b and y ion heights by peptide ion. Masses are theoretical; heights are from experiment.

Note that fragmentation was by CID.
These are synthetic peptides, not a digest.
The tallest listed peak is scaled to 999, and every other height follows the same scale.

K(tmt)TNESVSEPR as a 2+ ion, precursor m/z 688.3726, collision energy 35
272.172 = 649 (y2)
395.219 = 20 (b5^2)
459.313 = 50 (b2)
488.246 = 40 (y4)
573.356 = 60 (b3)
587.315 = 40 (y5)
601.317 = 40 (b9^2)
674.347 = 320 (y6)
702.398 = 200 (b4)
789.430 = 90 (b5)
803.389 = 30 (y7)
888.499 = 150 (b6)
917.432 = 40 (y8)
975.531 = 120 (b7)
1018.480 = 30 (y9)
1104.573 = 999 (b8)
1201.626 = 70 (b9)

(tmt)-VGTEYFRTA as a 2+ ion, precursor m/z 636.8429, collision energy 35
191.103 = 10 (y2)
329.239 = 210 (b1)
347.204 = 20 (y3)
386.260 = 40 (b2)
487.308 = 70 (b3)
494.272 = 60 (y4)
541.795 = 999 (b7^2)
592.319 = 320 (b8^2)
616.350 = 739 (b4)
657.336 = 529 (y5)
779.414 = 579 (b5)
786.378 = 80 (y6)
887.426 = 110 (y7)
926.482 = 360 (b6)
944.447 = 829 (y8)
1082.583 = 10 (b7)

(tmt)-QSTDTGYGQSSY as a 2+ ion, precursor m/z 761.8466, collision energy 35
269.113 = 102 (y2)
356.145 = 237 (y3)
358.229 = 85 (b1)
445.261 = 51 (b2)
484.204 = 34 (y4)
541.225 = 491 (y5)
546.308 = 119 (b3)
661.335 = 491 (b4)
704.289 = 152 (y6)
819.405 = 254 (b6)
862.358 = 169 (y8)
977.385 = 85 (y9)
982.468 = 999 (b7)
1039.489 = 169 (b8)
1078.432 = 34 (y10)
1165.464 = 51 (y11)
1167.548 = 728 (b9)
1254.580 = 220 (b10)
1341.612 = 17 (b11)

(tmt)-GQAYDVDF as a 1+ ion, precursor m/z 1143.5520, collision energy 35
415.250 = 70 (b2)
486.287 = 100 (b3)
649.351 = 120 (b4)
764.378 = 999 (b5)
863.446 = 260 (b6)
978.473 = 839 (b7)

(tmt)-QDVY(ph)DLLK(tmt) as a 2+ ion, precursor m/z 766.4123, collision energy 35
358.229 = 80 (b1)
359.239 = 40 (y4^2)
376.276 = 360 (y1)
473.256 = 330 (b2)
489.360 = 120 (y2)
530.288 = 20 (y6^2)
572.324 = 70 (b3)
587.802 = 30 (y7^2)
602.444 = 360 (y3)
717.471 = 999 (y4)
815.354 = 40 (b4)
930.381 = 370 (b5)
960.500 = 80 (y5)
1043.465 = 100 (b6)
1059.569 = 200 (y6)
1156.549 = 200 (b7)
1174.596 = 130 (y7)

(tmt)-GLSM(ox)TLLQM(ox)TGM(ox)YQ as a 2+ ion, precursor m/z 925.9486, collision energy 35
310.140 = 90 (y2)
400.276 = 50 (b2)
457.175 = 30 (y3)
487.308 = 30 (b3)
514.197 = 60 (y4)
615.244 = 160 (y5)
634.343 = 90 (b4)
735.391 = 90 (b5)
762.280 = 509 (y6)
848.475 = 599 (b6)
890.338 = 529 (y7)
961.559 = 999 (b7)
1003.422 = 360 (y8)
1089.618 = 539 (b8)
1116.506 = 50 (y9)
1217.554 = 60 (y10)
1236.653 = 300 (b9)
1337.701 = 220 (b10)
1364.589 = 20 (y11)
1394.722 = 60 (b11)
1451.621 = 40 (y12)
1541.757 = 170 (b12)
1704.821 = 20 (b13)

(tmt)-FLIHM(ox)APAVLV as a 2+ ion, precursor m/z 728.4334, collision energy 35
444.254 = 50 (b5^2)
479.773 = 130 (b6^2)
490.323 = 10 (b2)
498.329 = 60 (y5)
528.299 = 30 (b7^2)
563.818 = 310 (b8^2)
569.366 = 20 (y6)
603.407 = 40 (b3)
613.352 = 30 (b9^2)
669.894 = 999 (b10^2)
716.401 = 10 (y7)
740.466 = 50 (b4)
853.460 = 10 (y8)
887.501 = 40 (b5)
958.538 = 150 (b6)

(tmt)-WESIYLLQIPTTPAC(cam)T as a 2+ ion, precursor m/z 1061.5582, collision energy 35
448.186 = 130 (y4)
549.234 = 20 (y5)
632.324 = 10 (b3)
745.408 = 30 (b4)
747.334 = 999 (y7)
860.418 = 160 (y8)
908.472 = 40 (b5)
988.477 = 150 (y9)
1021.556 = 70 (b6)
1101.561 = 30 (y10)
1134.640 = 130 (b7)
1214.645 = 20 (y11)
1262.698 = 140 (b8)
1375.782 = 959 (b9)
1377.708 = 60 (y12)
1674.930 = 90 (b12)

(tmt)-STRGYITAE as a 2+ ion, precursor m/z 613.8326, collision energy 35
219.098 = 70 (y2)
316.190 = 40 (b4^2)
317.202 = 40 (b1)
320.145 = 40 (y3)
397.722 = 160 (b5^2)
405.211 = 10 (y7^2)
418.250 = 50 (b2)
433.229 = 40 (y4)
454.264 = 240 (b6^2)
455.735 = 30 (y8^2)
504.787 = 869 (b7^2)
540.306 = 999 (b8^2)
574.351 = 170 (b3)
596.293 = 250 (y5)
631.372 = 20 (b4)
653.314 = 30 (y6)
794.436 = 70 (b5)
809.415 = 50 (y7)
907.520 = 170 (b6)
910.463 = 60 (y8)
1008.568 = 110 (b7)
1079.605 = 50 (b8)

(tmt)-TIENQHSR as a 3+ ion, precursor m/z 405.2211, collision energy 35
131.579 = 15 (y2^2)
175.119 = 88 (y1)
200.109 = 44 (y3^2)
262.151 = 132 (y2)
264.138 = 29 (y4^2)
321.159 = 176 (y5^2)
331.218 = 59 (b1)
385.681 = 88 (y6^2)
399.210 = 999 (y3)
442.223 = 15 (y7^2)
444.302 = 220 (b2)
476.756 = 73 (b6^2)
520.272 = 103 (b7^2)
527.268 = 73 (y4)
573.345 = 250 (b3)
641.311 = 29 (y5)
687.387 = 73 (b4)
815.446 = 59 (b5)

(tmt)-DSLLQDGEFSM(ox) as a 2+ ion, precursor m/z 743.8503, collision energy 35
253.085 = 250 (y2)
345.197 = 50 (b1)
400.154 = 589 (y3)
432.229 = 40 (b2)
529.196 = 40 (y4)
545.313 = 320 (b3)
586.218 = 170 (y5)
658.397 = 500 (b4)
701.245 = 420 (y6)
786.456 = 490 (b5)
829.303 = 350 (y7)
901.483 = 210 (b6)
942.387 = 230 (y8)
958.504 = 70 (b7)
1055.471 = 30 (y9)
1087.547 = 999 (b8)
1142.503 = 30 (y10)
1234.615 = 709 (b9)
1321.647 = 340 (b10)

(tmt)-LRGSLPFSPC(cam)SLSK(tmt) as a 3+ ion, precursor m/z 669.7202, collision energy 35
250.181 = 9 (b2^2)
322.208 = 9 (b4^2)
332.216 = 44 (y4^2)
343.254 = 53 (b1)
376.276 = 456 (y1)
378.750 = 61 (b5^2)
412.231 = 53 (y5^2)
427.276 = 158 (b6^2)
460.757 = 508 (y6^2)
463.308 = 876 (y2)
499.355 = 35 (b2)
500.811 = 219 (b7^2)
504.273 = 123 (y7^2)
544.327 = 806 (b8^2)
556.377 = 18 (b3)
576.392 = 315 (y3)
577.807 = 114 (y8^2)
592.853 = 377 (b9^2)
626.334 = 88 (y9^2)
643.409 = 88 (b4)
663.424 = 999 (y4)
672.868 = 44 (b10^2)
682.876 = 18 (y10^2)
716.384 = 193 (b11^2)
756.493 = 193 (b5)
772.926 = 394 (b12^2)
816.443 = 368 (b13^2)
823.455 = 263 (y5)
832.953 = 140 (y13^2)
920.507 = 491 (y6)
1000.614 = 210 (b7)
1007.539 = 79 (y7)
1087.646 = 482 (b8)
1154.608 = 18 (y8)
1184.699 = 18 (b9)
1251.661 = 18 (y9)
1631.878 = 9 (b13)

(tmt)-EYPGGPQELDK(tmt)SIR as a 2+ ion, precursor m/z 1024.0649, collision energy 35
359.213 = 200 (b1)
375.235 = 20 (y3)
522.276 = 340 (b2)
619.329 = 30 (b3)
676.350 = 70 (b4)
686.393 = 40 (y10^2)
714.904 = 90 (y11^2)
732.493 = 999 (y4)
733.372 = 340 (b5)
763.430 = 320 (y12^2)
830.425 = 40 (b6)
836.951 = 20 (b11^2)
844.962 = 549 (y13^2)
847.520 = 70 (y5)
880.467 = 40 (b12^2)
937.009 = 90 (b13^2)
958.483 = 60 (b7)
960.604 = 170 (y6)
1087.526 = 170 (b8)
1089.646 = 40 (y7)
1200.610 = 60 (b9)
1217.705 = 30 (y8)
1314.758 = 170 (y9)
1315.637 = 759 (b10)
1371.779 = 100 (y10)
1428.801 = 100 (y11)
1525.854 = 769 (y12)
1672.895 = 30 (b11)
1688.917 = 140 (y13)
1759.927 = 20 (b12)
1873.011 = 90 (b13)